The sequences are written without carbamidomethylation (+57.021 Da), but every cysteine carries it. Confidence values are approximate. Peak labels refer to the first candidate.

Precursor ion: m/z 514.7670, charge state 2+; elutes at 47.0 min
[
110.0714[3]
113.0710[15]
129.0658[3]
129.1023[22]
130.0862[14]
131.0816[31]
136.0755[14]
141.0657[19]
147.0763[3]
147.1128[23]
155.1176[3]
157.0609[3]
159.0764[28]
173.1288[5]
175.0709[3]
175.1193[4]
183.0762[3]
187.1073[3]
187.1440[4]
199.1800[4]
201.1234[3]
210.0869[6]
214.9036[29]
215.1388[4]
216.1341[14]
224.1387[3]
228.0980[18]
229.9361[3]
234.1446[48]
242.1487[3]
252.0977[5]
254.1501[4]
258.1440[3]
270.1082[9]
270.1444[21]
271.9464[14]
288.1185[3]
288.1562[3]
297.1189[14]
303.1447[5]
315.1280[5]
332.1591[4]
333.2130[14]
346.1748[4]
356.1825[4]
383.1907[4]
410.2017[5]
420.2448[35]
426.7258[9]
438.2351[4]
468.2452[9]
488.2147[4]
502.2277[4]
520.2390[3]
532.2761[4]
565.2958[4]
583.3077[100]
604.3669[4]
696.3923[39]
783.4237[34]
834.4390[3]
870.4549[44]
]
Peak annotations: 147.1128 -> y1, 234.1446 -> y2, 333.2130 -> y3, 420.2448 -> y4, 583.3077 -> y5, 696.3923 -> y6, 783.4237 -> y7, 870.4549 -> y8, 159.0764 -> b2, 129.1023 -> y1-H2O, 130.0862 -> y1-NH3, 216.1341 -> y2-H2O, 565.2958 -> y5-H2O, 426.7258 -> y8-H2O 2+, 141.0657 -> b2-H2O, 228.0980 -> b3-H2O, 315.1280 -> b4-H2O, 131.0816 -> a2, 147.0763 -> int(SS-CO), 157.0609 -> int(SS-H2O), 173.1288 -> int(SI-CO), 175.0709 -> int(SS), 187.1073 -> int(SV), 201.1234 -> int(SI), 270.1444 -> int(SSI-H2O), 288.1562 -> int(SSI), 136.0755 -> imm Y
Assignment: GTSSIYSVSK
Probability: 99%
Elemental formula: C44H73N11O17
Precursor error: +0.8 ppm
Bond coverage: 8 of 9

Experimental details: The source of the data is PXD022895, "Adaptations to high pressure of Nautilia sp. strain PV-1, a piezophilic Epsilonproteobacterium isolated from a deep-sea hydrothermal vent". The sample was sourced from Nautilia sp. PV-1. The sample: strain: PV-1; material: cells; genome: NZ_CP026530. Proteins were subjected to digestion with trypsin. Mass spectrometer used: Q Exactive HF.